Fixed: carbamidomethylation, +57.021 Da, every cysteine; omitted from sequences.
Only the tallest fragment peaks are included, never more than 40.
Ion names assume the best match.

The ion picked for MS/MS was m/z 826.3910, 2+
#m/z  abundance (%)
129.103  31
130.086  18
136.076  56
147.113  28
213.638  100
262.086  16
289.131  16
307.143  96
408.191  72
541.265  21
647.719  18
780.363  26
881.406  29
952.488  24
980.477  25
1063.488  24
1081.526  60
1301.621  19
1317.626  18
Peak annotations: 147.11 (y1), 307.14 (y2), 408.19 (y3), 780.36 (b7), 881.41 (b8), 980.48 (b9), 1081.53 (b10), 541.27 (b10++), 129.10 (y1-H2O), 130.09 (y1-NH3), 289.13 (y2-H2O), 952.49 (a9), 262.09 (int(TC)), 136.08 (Y immonium)
Candidates, best first:
#1 RASNTSYTVTYTCK | 0.99
Modifications: only the fixed ones | Calculated mass: 1650.7672 Da | Precursor mass error: +0.2 ppm | Share of listed intensity explained: 74% | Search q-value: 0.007 | From protein: Filamin-A (DPMN_032751, A0A9D4RKE0) | Location: 811-824 | Observed mass: 1650.767 Da | Order not shown by the fragments: R1-Y7

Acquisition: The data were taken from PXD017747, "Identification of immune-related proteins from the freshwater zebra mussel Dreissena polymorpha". Taxonomy: Dreissena polymorpha. Protein digestion was performed with trypsin. Spectra from Q Exactive HF.